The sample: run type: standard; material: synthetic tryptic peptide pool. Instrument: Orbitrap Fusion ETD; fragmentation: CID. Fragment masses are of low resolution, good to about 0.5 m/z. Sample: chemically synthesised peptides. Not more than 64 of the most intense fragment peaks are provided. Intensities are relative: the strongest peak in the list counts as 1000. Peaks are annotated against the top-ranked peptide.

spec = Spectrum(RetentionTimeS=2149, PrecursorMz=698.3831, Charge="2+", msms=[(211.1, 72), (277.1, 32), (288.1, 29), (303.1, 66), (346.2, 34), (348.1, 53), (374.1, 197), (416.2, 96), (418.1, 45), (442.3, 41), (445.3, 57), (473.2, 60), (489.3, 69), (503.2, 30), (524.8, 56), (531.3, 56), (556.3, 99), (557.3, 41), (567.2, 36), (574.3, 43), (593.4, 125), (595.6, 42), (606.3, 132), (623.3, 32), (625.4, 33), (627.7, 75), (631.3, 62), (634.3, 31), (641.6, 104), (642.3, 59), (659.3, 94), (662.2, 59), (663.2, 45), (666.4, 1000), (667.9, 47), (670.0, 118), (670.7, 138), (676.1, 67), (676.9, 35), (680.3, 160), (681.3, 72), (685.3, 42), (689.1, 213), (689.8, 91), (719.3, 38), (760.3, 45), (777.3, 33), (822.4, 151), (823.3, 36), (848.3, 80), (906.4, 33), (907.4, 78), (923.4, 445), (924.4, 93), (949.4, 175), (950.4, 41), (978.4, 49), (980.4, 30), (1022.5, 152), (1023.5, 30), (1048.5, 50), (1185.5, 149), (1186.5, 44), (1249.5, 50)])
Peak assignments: 923.4 = y7; 374.1 = b3; 1022.5 = y8; 822.4 = y6; 1185.5 = y9; 593.4 = y9++; 556.3 = b5-H2O; 416.2 = y3; 659.3 = y5; 924.4 = y7 13C; 848.3 = b7-NH3; 211.1 = b2; 303.1 = y2; 473.2 = b4; 642.3 = y5-NH3; 445.3 = a4; 531.3 = y4; 1249.5 = b10; 1186.5 = y9 13C; 574.3 = b5; 557.3 = b5-H2O 13C; 719.3 = b6-H2O; 823.3 = y6 13C; 346.2 = a3; 906.4 = y7-NH3; 1023.5 = y8 13C; 980.4 = b8
ID: (+26)-LAYVTYQDIRK
Posterior probability: 0.80
Alternatives: none close